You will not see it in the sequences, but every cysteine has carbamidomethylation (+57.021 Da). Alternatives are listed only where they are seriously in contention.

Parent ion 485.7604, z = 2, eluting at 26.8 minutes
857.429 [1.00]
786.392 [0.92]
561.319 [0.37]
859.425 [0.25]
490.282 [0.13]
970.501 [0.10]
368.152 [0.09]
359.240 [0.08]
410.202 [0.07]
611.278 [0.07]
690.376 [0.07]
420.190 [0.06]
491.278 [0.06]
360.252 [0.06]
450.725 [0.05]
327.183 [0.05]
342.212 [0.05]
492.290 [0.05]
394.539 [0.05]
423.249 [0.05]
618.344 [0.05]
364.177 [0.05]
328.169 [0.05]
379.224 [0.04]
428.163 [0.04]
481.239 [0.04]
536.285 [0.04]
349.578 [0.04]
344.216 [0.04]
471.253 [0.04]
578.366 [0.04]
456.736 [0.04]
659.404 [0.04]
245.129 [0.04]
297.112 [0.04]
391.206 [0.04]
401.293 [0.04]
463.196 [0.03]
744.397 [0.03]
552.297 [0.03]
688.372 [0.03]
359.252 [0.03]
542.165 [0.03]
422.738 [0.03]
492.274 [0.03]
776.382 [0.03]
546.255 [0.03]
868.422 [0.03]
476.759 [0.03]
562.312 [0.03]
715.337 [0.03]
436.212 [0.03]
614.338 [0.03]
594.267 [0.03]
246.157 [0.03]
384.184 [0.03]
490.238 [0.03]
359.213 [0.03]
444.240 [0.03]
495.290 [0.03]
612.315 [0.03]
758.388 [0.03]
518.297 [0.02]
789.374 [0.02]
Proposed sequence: LAN[Ammonia-loss]AGAMLAR, 0.75
Assigned peaks:
857.429 [1.00] <y9>
786.392 [0.92] <y8>
561.319 [0.37] <y5>
859.425 [0.25] <n/a>
490.282 [0.13] <y4>
970.501 [0.10] <n/a>
368.152 [0.09] <n/a>
359.240 [0.08] <y3>
410.202 [0.07] <b5>
611.278 [0.07] <n/a>
690.376 [0.07] <n/a>
420.190 [0.06] <n/a>
491.278 [0.06] <n/a>
360.252 [0.06] <n/a>
450.725 [0.05] <n/a>
327.183 [0.05] <n/a>
342.212 [0.05] <y3-NH3>
492.290 [0.05] <n/a>
394.539 [0.05] <n/a>
423.249 [0.05] <n/a>
618.344 [0.05] <y6>
364.177 [0.05] <n/a>
328.169 [0.05] <n/a>
379.224 [0.04] <n/a>
428.163 [0.04] <n/a>
481.239 [0.04] <b6>
536.285 [0.04] <n/a>
349.578 [0.04] <n/a>
344.216 [0.04] <n/a>
471.253 [0.04] <n/a>
578.366 [0.04] <n/a>
456.736 [0.04] <n/a>
659.404 [0.04] <n/a>
245.129 [0.04] <n/a>
297.112 [0.04] <n/a>
391.206 [0.04] <n/a>
401.293 [0.04] <n/a>
463.196 [0.03] <n/a>
744.397 [0.03] <n/a>
552.297 [0.03] <n/a>
688.372 [0.03] <n/a>
359.252 [0.03] <n/a>
542.165 [0.03] <n/a>
422.738 [0.03] <n/a>
492.274 [0.03] <n/a>
776.382 [0.03] <n/a>
546.255 [0.03] <n/a>
868.422 [0.03] <n/a>
476.759 [0.03] <parent-H2O 2+>
562.312 [0.03] <n/a>
715.337 [0.03] <n/a>
436.212 [0.03] <n/a>
614.338 [0.03] <n/a>
594.267 [0.03] <b7-H2O>
246.157 [0.03] <y2>
384.184 [0.03] <n/a>
490.238 [0.03] <n/a>
359.213 [0.03] <n/a>
444.240 [0.03] <n/a>
495.290 [0.03] <n/a>
612.315 [0.03] <n/a>
758.388 [0.03] <n/a>
518.297 [0.02] <n/a>
789.374 [0.02] <n/a>

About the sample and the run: This sample is of Caulobacter vibrioides NA1000 origin. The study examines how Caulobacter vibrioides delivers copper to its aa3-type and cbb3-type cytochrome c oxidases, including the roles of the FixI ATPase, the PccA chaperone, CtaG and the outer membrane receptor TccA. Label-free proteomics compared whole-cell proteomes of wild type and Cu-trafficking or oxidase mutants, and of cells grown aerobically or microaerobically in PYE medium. Enzymatic digestion was performed using trypsin. The experiment used timsTOF Pro as its mass spectrometer.